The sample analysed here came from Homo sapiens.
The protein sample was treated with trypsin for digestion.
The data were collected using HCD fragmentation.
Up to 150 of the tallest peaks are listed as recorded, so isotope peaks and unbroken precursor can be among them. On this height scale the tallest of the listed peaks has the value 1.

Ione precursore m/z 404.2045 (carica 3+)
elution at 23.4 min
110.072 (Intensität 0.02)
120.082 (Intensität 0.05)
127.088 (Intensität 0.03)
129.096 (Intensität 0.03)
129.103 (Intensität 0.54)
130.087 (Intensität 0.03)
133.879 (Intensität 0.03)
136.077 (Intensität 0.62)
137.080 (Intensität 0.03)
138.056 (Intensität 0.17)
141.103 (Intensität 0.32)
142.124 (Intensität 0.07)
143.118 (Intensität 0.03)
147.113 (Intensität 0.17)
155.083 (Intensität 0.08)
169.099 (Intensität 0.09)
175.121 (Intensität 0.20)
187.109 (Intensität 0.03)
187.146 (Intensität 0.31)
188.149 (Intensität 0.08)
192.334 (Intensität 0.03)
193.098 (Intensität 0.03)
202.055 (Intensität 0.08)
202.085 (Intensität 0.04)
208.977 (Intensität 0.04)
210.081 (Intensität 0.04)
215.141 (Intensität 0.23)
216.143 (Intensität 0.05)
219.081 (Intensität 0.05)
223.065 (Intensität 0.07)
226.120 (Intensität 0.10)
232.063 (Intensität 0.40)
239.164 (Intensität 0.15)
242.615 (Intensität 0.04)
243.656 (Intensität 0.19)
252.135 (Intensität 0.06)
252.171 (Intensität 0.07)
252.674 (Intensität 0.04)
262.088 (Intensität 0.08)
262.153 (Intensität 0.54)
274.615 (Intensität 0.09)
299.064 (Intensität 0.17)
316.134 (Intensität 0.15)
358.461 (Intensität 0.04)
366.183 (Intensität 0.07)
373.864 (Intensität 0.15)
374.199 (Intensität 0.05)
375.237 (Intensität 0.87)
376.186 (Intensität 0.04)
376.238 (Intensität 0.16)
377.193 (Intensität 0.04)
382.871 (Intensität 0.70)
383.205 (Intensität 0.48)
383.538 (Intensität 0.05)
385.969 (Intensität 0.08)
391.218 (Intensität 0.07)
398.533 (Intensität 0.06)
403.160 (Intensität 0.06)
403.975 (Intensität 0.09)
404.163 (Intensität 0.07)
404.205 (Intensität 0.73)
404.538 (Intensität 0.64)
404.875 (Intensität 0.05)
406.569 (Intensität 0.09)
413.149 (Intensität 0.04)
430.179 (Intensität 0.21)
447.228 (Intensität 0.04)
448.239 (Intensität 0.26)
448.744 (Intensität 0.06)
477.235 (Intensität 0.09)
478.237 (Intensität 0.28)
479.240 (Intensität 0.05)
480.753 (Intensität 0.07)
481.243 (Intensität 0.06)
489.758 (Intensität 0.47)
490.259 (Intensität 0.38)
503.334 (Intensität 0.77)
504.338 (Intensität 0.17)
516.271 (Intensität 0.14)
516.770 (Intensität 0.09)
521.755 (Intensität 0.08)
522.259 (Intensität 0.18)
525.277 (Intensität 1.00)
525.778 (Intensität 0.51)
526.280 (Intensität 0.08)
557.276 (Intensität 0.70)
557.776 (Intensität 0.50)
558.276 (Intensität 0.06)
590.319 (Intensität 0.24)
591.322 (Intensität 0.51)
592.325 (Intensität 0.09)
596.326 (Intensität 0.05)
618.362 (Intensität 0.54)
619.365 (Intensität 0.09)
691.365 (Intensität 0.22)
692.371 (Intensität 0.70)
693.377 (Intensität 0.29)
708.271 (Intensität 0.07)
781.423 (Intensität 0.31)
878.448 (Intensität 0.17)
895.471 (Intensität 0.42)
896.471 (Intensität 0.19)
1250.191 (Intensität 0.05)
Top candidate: PAM[Oxidation]NYDKLSR - 99%
Modifications: oxidation on M3 | Calculated mass: 1209.5812 Da | Measured neutral mass: 1209.592 Da | Residues the ladder does not order: none
Identified fragments: y9-64^2 525.277 | y3 375.237 | y4 503.334 | precursor^3 404.205 | y9^2 557.276 | precursor-64^3 382.871 | precursor^3+i 404.538 | Y immonium 136.077 | y2 262.153 | y5 618.362 | y9-64^2+i 525.778 | y9^2+i 557.776 | precursor-64^3+i 383.205 | y8-64^2 489.758 | y7 895.471 | y8-64^2+i 490.259 | a2 141.103 | y6 781.423 | y7^2 448.239 | b4 430.179 | y1 175.121 | y7+i 896.471 | y4-17^2 243.656 | y7-17 878.448 | y4+i 504.338 | y3+i 376.238 | b3 316.134 | y5+i 619.365 | b2 169.099 | y8^2 521.755 | int. M[Oxidation]N 262.088 | y9-64^2+2i 526.280 | b4-64 366.183 | y4^2 252.171 | y6^2 391.218 | b6 708.271 | y7^2+i 448.744 | precursor-17^3 398.533 | y9^2+2i 558.276 | b3-64 252.135 | precursor-64^3+2i 383.538 | precursor^3+2i 404.875 | int. AM[Oxidation] 219.081 | b4-17 413.149 | y4^2+i 252.674 | Y immonium+i 137.080